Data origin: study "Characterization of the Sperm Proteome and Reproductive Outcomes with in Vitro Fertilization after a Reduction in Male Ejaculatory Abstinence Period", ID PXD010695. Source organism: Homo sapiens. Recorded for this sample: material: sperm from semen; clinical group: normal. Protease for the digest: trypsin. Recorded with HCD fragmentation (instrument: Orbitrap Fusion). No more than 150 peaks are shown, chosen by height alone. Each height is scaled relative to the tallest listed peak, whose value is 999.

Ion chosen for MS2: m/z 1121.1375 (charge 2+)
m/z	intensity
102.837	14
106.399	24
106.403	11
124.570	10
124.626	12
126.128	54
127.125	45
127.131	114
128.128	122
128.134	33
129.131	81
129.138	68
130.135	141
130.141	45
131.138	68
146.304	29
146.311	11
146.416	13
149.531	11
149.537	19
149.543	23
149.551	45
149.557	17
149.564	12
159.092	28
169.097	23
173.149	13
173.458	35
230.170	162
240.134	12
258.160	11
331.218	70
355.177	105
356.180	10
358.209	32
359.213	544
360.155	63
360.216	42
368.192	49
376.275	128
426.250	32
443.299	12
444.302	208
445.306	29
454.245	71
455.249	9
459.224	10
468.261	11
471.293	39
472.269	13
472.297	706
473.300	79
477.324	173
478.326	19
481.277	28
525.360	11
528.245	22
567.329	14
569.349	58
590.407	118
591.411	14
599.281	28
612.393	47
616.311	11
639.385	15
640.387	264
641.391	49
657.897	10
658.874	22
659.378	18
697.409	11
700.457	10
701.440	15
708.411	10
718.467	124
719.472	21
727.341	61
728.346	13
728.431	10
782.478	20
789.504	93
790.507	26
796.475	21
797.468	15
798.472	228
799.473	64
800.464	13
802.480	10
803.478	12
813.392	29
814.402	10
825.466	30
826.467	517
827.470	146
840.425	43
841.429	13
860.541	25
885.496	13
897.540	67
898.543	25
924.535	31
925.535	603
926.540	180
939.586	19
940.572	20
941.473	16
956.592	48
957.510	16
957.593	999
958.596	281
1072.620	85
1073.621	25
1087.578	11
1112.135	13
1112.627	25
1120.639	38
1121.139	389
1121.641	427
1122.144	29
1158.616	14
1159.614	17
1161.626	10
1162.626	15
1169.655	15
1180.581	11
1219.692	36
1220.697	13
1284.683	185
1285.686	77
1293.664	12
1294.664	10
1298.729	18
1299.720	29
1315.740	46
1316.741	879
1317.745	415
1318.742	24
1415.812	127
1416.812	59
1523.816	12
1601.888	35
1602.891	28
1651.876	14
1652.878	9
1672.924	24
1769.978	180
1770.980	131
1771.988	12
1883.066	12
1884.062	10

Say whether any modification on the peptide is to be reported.
Yes, it is modified: a TMT 6/10/11-plex tag on the N-terminus and a TMT 6/10/11-plex tag on K16.

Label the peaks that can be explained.
y1 376.275, y2 477.324, y3 590.407, y4 718.467, y5 789.504, y6 860.541, y7 957.593, y8 1072.620, y9 1219.692, y10 1316.741, y10++ 658.874, y11 1415.812, y11++ 708.411, y12 1601.888, y13 1672.924, y14 1769.978, y14++ 885.496, y15 1883.066, b1 359.213, b2 472.297, b3 569.349, b4 640.387, b5 826.467, b6 925.535, b8 1169.655, b9 1284.683, b12 1523.816, b13 1651.876, y4-H2O 700.457, y4-NH3 701.440, y7-H2O 939.586, y7-NH3 940.572, y10-H2O 1298.729, y10-NH3 1299.720, a1 331.218, a2 444.302, a4 612.393, a5 798.472, a6 897.540, p-H2O++ 1112.135, p-NH3++ 1112.627, p++ 1121.139, PA internal 169.097, PAA internal 240.134, PAW internal 355.177, PFD internal 360.155, PAAQ internal 368.192, PAWV internal 454.245, VPFD internal 459.224, IPAW internal 468.261, PAAQI internal 481.277, PFDPA internal 528.245, PFDPAA internal 599.281, immonium W 159.092, intact tag 230.170, reporter ion 126.128, reporter ion 127.125, reporter ion 127.131, reporter ion 128.128, reporter ion 128.134, reporter ion 129.131, reporter ion 129.138, reporter ion 130.135, reporter ion 130.141, reporter ion 131.138, PAW internal 13C 356.180, b1 13C 360.216, a2 13C 445.306, PAWV internal 13C 455.249, b2 13C 473.300, y2 13C 478.326, y3 13C 591.411, b4 13C 641.391, y10++ 13C 659.378, y4 13C 719.472, y5 13C 790.507, a5 13C 799.473, b5 13C 827.470, a6 13C 898.543, b6 13C 926.540, y7 13C 958.596, y8 13C 1073.621, p++ 13C 1121.641, p++ 13C2 1122.144, y9 13C 1220.697, b9 13C 1285.686, y10 13C 1317.745, y10 13C2 1318.742, y11 13C 1416.812, y12 13C 1602.891, b13 13C 1652.878, y14 13C 1770.980, y14 13C2 1771.988, y15 13C 1884.062

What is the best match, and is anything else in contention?
[+229.1629]-EIPAWVPFDPAAQITK[+229.1629] - almost certain, 99%

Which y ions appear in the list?
y1, y2, y3, y4, y5, y6, y7, y8, y9, y10, y11, y12, y13, y14 and y15.

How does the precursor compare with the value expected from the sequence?
That is an error of -0.3 ppm, since the calculated m/z is 1121.1378.